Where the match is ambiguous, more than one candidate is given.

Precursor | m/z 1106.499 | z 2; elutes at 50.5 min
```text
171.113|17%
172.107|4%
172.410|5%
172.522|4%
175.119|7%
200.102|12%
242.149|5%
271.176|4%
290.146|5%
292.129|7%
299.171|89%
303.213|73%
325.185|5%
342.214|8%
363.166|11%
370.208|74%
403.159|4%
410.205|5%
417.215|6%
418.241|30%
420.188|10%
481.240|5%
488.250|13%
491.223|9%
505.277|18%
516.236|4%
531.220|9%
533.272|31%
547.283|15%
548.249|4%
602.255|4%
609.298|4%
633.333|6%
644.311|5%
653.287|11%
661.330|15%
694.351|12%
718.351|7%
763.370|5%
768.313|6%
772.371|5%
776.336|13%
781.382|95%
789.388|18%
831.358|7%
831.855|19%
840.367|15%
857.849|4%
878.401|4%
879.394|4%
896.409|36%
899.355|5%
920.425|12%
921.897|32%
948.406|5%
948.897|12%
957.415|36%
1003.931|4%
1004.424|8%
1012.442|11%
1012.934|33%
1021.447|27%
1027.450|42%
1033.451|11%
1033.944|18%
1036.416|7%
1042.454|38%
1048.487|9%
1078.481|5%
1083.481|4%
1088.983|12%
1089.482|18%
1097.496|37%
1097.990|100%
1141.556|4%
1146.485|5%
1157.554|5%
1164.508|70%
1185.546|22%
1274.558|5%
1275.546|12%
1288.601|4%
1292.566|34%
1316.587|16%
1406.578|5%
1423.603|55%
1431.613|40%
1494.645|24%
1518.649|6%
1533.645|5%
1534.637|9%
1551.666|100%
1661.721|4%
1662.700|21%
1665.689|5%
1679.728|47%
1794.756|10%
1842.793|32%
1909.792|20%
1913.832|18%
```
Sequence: GIQAYQGAMQHMDSFEDRK
Estimated confidence: high, 99%
Modifications: none
Elemental formula: C93H142N28O31S2
Explained intensity: 87%
Bonds covered: 17 of 18
Protein's organism: Paracoccus denitrificans
Observed mass: 2210.983 Da
Marked peaks:
1097.990  precursor-17(2+)
1551.666  y_13
781.382  y_6
299.171  b_3
370.208  b_4
303.213  y_2
1164.508  y_9
1423.603  y_11
1679.728  y_14
1027.450  y_8
1431.613  b_13
1097.496  precursor-18(2+)
896.409  y_7
957.415  y_16(2+)
1292.566  y_10
1012.934  y_17-17(2+)
1842.793  y_15
921.897  y_15(2+)
533.272  b_5
418.241  y_3
1021.447  y_17(2+)
1494.645  y_12
1185.546  b_11
1662.700  y_14-17
1909.792  b_17
831.855  y_14-17(2+)
1913.832  y_16
1033.944  b_18(2+) isotope
789.388  b_8
505.277  a_5
171.113  b_2
1316.587  b_12
840.367  y_14(2+)
547.283  y_4
661.330  b_6
776.336  y_13(2+)
948.897  y_16-17(2+)
200.102  internal-QA
920.425  b_9
694.351  y_5
1275.546  y_10-17
1033.451  b_18(2+)
1012.442  y_17-18(2+)
363.166  internal-QAY
420.188  internal-AYQG
1794.756  b_16
1534.637  y_13-17
491.223  internal-QAYQ
1048.487  b_10
342.214  a_4
718.351  b_7
292.129  internal-YQ
831.358  y_14-18(2+)
633.333  a_6
1518.649  b_14
1157.554  a_11
763.370  y_6-18
1274.558  y_10-18
948.406  y_16-18(2+)
242.149  internal-IQ
1406.578  y_11-17
1533.645  y_13-18
271.176  a_3
1661.721  y_14-18
878.401  y_7-18
172.107  internal-QA-28
548.249  internal-FEDR

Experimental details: Organism of origin: Paracoccus denitrificans SD1. Conditions of this sample: material: cells. enzyme=trypsin. These are HCD spectra acquired on Orbitrap Exploris 480.